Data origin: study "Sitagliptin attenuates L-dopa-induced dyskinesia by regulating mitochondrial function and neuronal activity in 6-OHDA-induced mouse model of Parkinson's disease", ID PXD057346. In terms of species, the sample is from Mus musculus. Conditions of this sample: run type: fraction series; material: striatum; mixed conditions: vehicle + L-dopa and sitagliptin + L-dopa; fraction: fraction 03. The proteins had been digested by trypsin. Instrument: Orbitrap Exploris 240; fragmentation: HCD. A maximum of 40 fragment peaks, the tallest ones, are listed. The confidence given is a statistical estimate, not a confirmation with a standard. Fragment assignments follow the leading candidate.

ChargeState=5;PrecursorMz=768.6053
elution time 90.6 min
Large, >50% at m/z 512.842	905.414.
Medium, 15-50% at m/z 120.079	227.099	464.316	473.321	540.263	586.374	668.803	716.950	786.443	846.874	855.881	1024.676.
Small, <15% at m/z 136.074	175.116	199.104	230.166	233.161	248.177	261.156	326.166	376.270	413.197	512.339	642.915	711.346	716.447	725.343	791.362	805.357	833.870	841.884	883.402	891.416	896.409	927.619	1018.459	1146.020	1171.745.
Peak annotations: 512.842 is y5++; 905.414 is b11++; 855.881 is b10++; 586.374 is y6++; 540.263 is b5++; 1024.676 is y5; 464.316 is y4++; 227.099 is int PE; 473.321 is y2; 668.803 is b7++; 716.950 is y8++ isotope; 120.079 is F immonium; 846.874 is b10-H2O++; 716.447 is y8++; 230.166 is intact tag; 896.409 is b11-H2O++; 805.357 is b9++; 725.343 is b8++; 1018.459 is b13++; 326.166 is int VPE; 927.619 is y4; 199.104 is int PE-CO; 376.270 is y1; 642.915 is y7++; 233.161 is int FI-CO; 1146.020 is b16-H2O++; 1171.745 is y6; 413.197 is int PEVS; 261.156 is int FI
Top hit: (+229.16)-DC(+57.02)GC(+57.02)K(+229.16)PC(+57.02)IC(+57.02)TVPEVSSVFIFPPK(+229.16)PK(+229.16)
ID confidence: 99%
Formula: C161[13C]16H284N36[15N]4O45S4; Calculated mass: 3838.0465 Da; Order not fixed by the main ion series: D1-K5, P6-C7, P12-E13, V14-V17, P22-K23